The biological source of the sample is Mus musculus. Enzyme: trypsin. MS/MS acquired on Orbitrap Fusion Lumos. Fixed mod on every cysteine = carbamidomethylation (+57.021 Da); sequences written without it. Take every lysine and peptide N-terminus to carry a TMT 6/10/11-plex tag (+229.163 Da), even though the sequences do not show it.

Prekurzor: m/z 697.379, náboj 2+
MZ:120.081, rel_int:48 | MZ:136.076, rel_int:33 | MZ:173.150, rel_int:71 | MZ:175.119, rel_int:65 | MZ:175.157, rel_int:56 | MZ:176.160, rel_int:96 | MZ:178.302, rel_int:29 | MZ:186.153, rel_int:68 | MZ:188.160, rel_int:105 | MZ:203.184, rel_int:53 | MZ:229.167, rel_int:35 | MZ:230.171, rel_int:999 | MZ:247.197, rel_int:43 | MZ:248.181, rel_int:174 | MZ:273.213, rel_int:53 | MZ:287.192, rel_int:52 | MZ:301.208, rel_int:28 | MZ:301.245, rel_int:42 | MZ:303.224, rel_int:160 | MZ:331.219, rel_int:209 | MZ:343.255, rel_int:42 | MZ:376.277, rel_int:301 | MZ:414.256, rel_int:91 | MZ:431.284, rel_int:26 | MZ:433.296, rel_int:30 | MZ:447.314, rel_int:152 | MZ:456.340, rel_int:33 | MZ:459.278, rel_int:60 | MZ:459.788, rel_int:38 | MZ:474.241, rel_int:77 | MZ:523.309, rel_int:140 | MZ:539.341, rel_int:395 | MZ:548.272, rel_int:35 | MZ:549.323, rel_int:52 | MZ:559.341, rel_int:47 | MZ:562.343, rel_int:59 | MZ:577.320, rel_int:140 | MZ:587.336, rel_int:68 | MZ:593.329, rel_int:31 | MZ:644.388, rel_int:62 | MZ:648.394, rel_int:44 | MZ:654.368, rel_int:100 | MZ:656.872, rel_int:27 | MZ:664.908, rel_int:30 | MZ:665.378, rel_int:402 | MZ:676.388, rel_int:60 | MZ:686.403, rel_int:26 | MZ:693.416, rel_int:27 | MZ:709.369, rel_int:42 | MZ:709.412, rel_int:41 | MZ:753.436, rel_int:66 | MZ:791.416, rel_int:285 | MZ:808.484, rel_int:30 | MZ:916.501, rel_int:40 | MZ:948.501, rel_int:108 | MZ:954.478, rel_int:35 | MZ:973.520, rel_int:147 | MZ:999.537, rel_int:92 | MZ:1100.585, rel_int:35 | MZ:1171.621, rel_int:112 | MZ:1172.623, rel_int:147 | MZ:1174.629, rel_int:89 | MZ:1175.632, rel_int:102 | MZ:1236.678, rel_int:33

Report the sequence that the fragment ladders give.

The precursor sits at m/z 697.379 with charge 2+, so the neutral mass is 1392.743 Da.

y-ion ladder, read starting at the C-terminus, from H2O plus a proton (19.018):
y1 376.277: +357.259 = K(+229.16)
y2 539.341: +163.064 = Y
y3 654.368: +115.027 = D
y4 753.436: +99.068 = V
y5 916.501: +163.065 = Y
From the end of the y ladder to the whole peptide (MH+): 477.25 = a gap, perhaps M(+15.99) + T, after taking off the terminal +229.16

Combined: <477.25>YVDYK. These steps give only the mass of each gap.

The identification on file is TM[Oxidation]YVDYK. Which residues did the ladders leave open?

477.25 = [TMT6plex]-TM[Oxidation] (calculated 477.246)
Calculated mass 1392.736 Da; observed 1392.743 Da.

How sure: near certain
Marked peaks: 136.076 -> imm(Y), 230.171 -> tag ion, 303.224 -> a1, 331.219 -> b1, 376.277 -> y1, 414.256 -> b2-CH4SO, 539.341 -> y2, 577.320 -> b3-CH4SO, 654.368 -> y3, 665.378 -> precursor-CH4SO 2+, 676.388 -> b4-CH4SO, 753.436 -> y4, 791.416 -> b5-CH4SO, 916.501 -> y5, 954.478 -> b6-CH4SO, 999.537 -> y6-CH4SO